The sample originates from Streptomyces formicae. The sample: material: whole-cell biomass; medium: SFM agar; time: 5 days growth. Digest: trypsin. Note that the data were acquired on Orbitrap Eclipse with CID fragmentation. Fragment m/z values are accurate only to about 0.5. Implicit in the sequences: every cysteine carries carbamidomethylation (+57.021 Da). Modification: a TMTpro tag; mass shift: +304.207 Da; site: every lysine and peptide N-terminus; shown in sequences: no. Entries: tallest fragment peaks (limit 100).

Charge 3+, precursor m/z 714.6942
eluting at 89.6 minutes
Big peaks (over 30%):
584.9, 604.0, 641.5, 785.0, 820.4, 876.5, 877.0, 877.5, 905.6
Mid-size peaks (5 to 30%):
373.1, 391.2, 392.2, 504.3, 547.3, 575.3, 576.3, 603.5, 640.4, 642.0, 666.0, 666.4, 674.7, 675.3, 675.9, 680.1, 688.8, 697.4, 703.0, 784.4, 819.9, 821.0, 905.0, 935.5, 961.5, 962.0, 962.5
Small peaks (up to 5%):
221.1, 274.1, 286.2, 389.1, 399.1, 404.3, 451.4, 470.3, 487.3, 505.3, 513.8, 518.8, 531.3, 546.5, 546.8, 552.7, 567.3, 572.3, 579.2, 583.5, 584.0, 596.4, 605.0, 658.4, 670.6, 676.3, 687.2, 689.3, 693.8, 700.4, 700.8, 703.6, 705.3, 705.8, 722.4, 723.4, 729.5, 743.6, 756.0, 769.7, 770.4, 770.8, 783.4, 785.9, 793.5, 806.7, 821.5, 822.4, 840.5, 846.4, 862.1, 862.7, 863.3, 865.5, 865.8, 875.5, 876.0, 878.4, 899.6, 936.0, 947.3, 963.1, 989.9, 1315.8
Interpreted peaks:
  221.1 y2 +DS
  391.2 y4 +GL
  504.3 y5 +I
  575.3 y6 +A
  722.4 y7 +F
  793.5 y8 +A
  680.1 y13(2+)
  675.3 b9(2+)
  819.9 b12(2+) +AFA
  876.5 b13(2+) +I
  905.0 b14(2+) +G
  961.5 b15(2+) +L
  373.1 y4-H2O
  666.4 b9-H2O(2+)
  784.4 b4 or b11(2+)
  392.2 y4 isotope
  505.3 y5 isotope
  576.3 y6 isotope
Top hit: TYSQHDLEAAFAIGLDS (confidence 0.99)
Modified residues: only the fixed ones | Elemental formula: C89[13C]7H145N21[15N]2O32 | Monoisotopic mass: 2141.0602 Da | Precursor mass error: +0.3 ppm | Share of listed intensity explained: 25%